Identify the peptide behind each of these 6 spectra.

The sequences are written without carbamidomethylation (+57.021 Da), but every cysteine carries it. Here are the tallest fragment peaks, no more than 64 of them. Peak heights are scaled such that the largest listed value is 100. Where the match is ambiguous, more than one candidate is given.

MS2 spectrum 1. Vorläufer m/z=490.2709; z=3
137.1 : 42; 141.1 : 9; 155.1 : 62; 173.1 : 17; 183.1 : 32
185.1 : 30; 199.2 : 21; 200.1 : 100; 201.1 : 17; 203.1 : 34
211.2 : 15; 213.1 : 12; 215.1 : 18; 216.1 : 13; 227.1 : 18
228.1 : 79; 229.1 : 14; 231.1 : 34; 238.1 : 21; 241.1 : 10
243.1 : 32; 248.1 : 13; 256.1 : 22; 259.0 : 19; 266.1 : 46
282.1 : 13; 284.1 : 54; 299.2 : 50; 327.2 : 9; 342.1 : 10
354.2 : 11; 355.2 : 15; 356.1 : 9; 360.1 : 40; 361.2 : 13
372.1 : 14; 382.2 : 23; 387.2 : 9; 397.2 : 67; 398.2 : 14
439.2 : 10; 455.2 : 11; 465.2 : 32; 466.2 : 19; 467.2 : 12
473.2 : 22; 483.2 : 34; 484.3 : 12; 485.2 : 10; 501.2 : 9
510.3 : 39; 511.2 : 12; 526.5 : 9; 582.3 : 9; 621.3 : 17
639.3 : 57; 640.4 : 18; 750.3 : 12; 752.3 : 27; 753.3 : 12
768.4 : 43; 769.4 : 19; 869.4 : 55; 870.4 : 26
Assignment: NLATTVTEEILEK(+8.01)
Reliability: confident, 99%
Monoisotopic mass: 1467.7912 Da
Neutral mass: 1467.791 Da
Identified fragments: 137.1: y1-H2O, 155.1: y1, 199.2: y3(2+), 200.1: a2, 228.1: b2, 282.1: b3-NH3, 284.1: y2, 299.2: b3, 382.2: b4-H2O, 397.2: y3, 398.2: y3 M+1, 483.2: b5-H2O, 484.3: b5-H2O M+1, 501.2: b5, 510.3: y4, 511.2: y4 M+1, 582.3: b6-H2O, 621.3: y11(2+) or y5-H2O, 639.3: y5, 640.4: y5 M+1, 768.4: y6, 769.4: y6 M+1, 869.4: y7, 870.4: y7 M+1

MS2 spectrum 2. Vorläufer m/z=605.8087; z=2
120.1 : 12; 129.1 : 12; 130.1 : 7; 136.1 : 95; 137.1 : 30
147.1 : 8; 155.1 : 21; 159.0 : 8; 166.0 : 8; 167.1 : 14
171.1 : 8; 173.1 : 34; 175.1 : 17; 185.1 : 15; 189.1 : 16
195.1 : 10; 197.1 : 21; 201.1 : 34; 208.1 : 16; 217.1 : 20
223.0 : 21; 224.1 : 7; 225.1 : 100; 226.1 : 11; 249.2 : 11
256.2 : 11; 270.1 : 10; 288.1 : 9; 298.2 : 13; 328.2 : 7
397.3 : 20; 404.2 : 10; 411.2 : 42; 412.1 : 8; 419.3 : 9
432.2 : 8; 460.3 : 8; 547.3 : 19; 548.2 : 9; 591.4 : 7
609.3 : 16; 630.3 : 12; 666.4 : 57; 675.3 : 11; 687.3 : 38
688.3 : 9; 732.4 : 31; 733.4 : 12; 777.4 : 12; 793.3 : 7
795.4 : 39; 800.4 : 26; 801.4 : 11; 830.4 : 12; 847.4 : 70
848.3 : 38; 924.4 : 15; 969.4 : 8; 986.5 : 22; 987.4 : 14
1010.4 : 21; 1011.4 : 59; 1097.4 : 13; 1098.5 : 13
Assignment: SHWLGPNYTK(+8.01)
Reliability: confident, 99%
Monoisotopic mass: 1209.6022 Da
Neutral mass: 1209.603 Da
Identified fragments: 136.1: imm. Y, 155.1: y1, 159.0: imm. W, 197.1: a2, 225.1: b2, 256.2: y2, 411.2: b3, 412.1: b3 M+1, 419.3: y3, 630.3: y5, 687.3: y6, 688.3: y6 M+1, 800.4: y7, 801.4: y7 M+1, 969.4: y8-NH3, 986.5: y8, 987.4: y8 M+1

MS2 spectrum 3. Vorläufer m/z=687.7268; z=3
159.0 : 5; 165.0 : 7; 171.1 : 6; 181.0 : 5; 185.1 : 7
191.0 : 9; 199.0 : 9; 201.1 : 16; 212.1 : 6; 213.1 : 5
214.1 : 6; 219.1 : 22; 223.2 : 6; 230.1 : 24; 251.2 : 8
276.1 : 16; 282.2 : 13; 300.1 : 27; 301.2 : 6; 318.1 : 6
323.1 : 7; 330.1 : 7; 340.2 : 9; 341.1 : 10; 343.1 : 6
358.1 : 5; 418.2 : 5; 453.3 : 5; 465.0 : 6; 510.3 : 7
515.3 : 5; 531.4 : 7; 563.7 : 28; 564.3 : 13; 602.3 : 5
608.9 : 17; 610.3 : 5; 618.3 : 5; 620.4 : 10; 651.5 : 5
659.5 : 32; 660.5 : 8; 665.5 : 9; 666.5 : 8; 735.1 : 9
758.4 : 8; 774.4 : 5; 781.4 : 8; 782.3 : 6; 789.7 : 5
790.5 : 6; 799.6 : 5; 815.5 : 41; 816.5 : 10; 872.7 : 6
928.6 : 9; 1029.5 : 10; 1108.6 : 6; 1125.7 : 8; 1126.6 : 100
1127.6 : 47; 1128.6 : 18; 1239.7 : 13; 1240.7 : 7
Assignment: MSVFQTQLPTLGVGALK(+8.01)PR(+10.01)
Reliability: confident, 99%
Monoisotopic mass: 2060.1571 Da
Neutral mass: 2060.159 Da
Identified fragments: 185.1: y1, 191.0: a2, 201.1: b2-H2O, 219.1: b2, 282.2: y2, 300.1: b3-H2O, 318.1: b3, 418.2: y3, 515.3: y10(2+), 531.4: y4, 563.7: y11(2+), 602.3: y5, 620.4: y12(2+), 659.5: y6, 660.5: y6 M+1, 735.1: y14(2+), 758.4: y7, 815.5: y8, 816.5: y8 M+1, 872.7: y16(2+), 928.6: y9, 1029.5: y10, 1108.6: y11-H2O, 1126.6: y11, 1127.6: y11 M+1, 1239.7: y12, 1240.7: y12 M+1

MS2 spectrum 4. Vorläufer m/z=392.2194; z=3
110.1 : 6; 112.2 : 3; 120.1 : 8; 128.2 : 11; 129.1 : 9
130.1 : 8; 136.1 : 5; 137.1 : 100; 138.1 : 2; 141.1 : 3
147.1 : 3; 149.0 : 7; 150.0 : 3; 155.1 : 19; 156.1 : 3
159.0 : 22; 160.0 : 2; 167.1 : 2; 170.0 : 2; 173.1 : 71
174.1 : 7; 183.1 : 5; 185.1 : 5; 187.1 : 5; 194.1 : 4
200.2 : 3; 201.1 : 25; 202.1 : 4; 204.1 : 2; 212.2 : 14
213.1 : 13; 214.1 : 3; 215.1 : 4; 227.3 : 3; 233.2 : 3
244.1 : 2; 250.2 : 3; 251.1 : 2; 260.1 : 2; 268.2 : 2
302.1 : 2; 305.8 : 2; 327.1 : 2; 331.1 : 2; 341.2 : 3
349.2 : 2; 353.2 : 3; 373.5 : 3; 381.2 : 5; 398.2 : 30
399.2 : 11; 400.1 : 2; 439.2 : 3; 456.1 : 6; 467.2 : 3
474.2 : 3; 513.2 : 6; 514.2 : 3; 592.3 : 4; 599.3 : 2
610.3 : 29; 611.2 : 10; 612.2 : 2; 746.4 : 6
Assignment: TVDLK(+8.01)PDWGK(+8.01)
Reliability: confident, 99%
Monoisotopic mass: 1173.6365 Da
Neutral mass: 1173.636 Da
Identified fragments: 137.1: y1-H2O, 155.1: y1, 159.0: imm. W, 173.1: a2, 183.1: b2-H2O, 194.1: y2-H2O, 201.1: b2, 212.2: y2, 398.2: y3, 399.2: y3 M+1, 513.2: y4, 514.2: y4 M+1, 610.3: y5, 611.2: y5 M+1, 746.4: y6

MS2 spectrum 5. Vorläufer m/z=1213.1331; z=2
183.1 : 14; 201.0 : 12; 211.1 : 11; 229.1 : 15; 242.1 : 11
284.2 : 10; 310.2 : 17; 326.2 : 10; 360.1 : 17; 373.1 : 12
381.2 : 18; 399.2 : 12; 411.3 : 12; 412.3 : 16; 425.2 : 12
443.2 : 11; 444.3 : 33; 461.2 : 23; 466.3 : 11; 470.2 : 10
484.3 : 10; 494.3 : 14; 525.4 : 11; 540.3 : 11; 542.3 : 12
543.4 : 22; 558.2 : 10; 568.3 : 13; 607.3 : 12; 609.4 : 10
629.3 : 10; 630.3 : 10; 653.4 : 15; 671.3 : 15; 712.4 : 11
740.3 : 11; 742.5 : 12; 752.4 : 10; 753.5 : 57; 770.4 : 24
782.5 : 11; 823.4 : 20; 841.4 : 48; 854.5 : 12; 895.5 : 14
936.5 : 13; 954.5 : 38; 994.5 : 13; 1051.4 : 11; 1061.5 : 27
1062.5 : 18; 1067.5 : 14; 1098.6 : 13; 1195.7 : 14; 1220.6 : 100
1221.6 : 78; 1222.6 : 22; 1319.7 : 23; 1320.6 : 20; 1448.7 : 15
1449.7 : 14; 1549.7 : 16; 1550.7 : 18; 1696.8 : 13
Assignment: LDLGSNEFTEVPEVLEQLSGLK(+8.01)
Reliability: confident, 99%
Monoisotopic mass: 2424.2515 Da
Neutral mass: 2424.252 Da
Identified fragments: 201.0: a2, 211.1: b2-H2O, 229.1: b2, 381.2: b4-H2O, 399.2: b4, 412.3: y4, 525.4: y5, 653.4: y6, 712.4: b7-NH3, 782.5: y7, 895.5: y8, 994.5: y9, 1220.6: y11, 1221.6: y11 M+1, 1319.7: y12, 1320.6: y12 M+1, 1448.7: y13, 1449.7: y13 M+1, 1549.7: y14, 1550.7: y14 M+1, 1696.8: y15

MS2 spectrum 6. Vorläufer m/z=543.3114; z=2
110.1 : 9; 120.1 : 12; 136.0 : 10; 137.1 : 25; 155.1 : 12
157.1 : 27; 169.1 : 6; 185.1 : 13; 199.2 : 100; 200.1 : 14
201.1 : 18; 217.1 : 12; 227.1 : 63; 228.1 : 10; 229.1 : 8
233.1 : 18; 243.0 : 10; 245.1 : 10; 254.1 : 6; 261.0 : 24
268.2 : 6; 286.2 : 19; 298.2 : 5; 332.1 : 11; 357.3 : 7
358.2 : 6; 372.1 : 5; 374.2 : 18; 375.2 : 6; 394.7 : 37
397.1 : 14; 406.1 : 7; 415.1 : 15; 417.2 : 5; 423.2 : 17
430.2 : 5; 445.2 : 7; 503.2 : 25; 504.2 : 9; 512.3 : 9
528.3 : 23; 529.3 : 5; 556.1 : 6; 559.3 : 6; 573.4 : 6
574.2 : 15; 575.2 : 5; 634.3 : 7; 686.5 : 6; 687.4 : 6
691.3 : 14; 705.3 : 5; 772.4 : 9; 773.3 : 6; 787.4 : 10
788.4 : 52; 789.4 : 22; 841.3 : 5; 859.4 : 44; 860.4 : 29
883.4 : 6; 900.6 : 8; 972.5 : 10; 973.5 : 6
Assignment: ILAPYLEMK(+8.01)
Reliability: confident, 99%
Monoisotopic mass: 1084.6082 Da
Neutral mass: 1084.608 Da
Identified fragments: 136.0: imm. Y, 137.1: y1-H2O, 155.1: y1, 199.2: a2, 227.1: b2, 268.2: y2-H2O, 286.2: y2, 298.2: b3, 394.7: y6(2+), 397.1: y3-H2O, 415.1: y3, 430.2: y7(2+), 528.3: y4, 529.3: y4 M+1, 691.3: y5, 772.4: a7, 788.4: y6, 789.4: y6 M+1, 841.3: y7-H2O, 859.4: y7, 860.4: y7 M+1, 972.5: y8, 973.5: y8 M+1

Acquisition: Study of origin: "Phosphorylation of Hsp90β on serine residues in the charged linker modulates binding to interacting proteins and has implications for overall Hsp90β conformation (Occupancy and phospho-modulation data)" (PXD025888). Species of origin: Homo sapiens. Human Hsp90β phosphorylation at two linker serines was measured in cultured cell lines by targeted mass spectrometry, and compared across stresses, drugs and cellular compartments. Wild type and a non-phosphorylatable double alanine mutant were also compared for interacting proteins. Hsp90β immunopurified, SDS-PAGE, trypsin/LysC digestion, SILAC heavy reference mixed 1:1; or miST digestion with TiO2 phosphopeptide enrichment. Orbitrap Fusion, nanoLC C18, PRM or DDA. The instrument used was Orbitrap Fusion. Fragment masses are of low resolution, good to about 0.5 m/z.